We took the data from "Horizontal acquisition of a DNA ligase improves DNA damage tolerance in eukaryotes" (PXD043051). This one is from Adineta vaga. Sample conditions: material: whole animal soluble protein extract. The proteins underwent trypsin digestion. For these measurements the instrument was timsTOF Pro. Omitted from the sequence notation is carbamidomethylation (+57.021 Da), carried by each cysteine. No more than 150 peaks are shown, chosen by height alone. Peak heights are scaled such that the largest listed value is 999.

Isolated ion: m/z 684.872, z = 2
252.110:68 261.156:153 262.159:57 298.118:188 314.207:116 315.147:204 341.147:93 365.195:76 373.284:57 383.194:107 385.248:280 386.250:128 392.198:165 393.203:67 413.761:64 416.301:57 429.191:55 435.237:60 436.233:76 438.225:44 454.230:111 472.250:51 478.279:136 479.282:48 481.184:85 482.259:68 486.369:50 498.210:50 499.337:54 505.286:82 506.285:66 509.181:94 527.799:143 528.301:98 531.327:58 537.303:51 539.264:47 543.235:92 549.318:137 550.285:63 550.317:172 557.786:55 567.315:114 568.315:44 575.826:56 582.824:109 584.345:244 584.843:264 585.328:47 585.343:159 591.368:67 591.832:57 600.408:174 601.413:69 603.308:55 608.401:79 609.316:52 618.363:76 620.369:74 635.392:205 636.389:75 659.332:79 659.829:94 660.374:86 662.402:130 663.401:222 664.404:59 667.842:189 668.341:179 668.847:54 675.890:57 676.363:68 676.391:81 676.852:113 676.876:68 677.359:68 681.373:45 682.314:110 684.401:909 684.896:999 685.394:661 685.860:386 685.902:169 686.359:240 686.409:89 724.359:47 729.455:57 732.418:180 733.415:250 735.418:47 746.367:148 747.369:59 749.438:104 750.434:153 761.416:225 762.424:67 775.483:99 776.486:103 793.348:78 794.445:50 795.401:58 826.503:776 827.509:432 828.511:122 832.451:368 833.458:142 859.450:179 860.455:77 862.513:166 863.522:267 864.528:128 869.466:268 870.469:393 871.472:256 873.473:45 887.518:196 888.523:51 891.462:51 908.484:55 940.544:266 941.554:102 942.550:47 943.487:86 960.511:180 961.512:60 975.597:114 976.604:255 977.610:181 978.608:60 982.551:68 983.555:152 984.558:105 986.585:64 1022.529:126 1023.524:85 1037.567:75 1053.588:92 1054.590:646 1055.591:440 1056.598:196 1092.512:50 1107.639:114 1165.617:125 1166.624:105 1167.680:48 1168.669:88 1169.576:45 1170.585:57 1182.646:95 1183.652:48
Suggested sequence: no confident match
Neutral mass: 1367.729 Da